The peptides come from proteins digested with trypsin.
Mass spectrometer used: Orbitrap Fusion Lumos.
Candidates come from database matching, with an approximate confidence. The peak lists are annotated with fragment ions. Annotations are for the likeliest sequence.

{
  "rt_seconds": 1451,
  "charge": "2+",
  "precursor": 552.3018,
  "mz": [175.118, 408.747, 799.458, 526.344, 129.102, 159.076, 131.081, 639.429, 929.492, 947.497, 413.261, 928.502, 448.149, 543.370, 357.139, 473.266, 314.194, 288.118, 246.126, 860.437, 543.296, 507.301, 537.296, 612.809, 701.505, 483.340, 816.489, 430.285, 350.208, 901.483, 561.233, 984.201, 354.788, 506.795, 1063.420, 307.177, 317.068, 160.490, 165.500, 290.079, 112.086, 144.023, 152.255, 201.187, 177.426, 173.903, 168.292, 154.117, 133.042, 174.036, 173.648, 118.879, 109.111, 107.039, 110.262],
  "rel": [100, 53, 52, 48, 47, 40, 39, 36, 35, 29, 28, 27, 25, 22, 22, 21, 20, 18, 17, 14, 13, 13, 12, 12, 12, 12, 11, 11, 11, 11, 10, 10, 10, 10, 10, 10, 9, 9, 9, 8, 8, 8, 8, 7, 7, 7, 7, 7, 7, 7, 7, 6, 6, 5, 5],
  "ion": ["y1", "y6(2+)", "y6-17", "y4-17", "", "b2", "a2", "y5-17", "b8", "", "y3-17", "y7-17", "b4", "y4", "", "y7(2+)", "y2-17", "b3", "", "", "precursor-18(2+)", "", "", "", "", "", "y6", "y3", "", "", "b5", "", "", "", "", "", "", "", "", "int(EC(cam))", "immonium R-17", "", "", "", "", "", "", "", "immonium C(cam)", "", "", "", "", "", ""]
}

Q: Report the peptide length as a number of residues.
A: 9 residues long.

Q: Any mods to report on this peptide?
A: Yes, this peptide carries carbamidomethylation on C4.

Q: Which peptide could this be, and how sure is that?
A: SAEC(cam)IIVRR, secure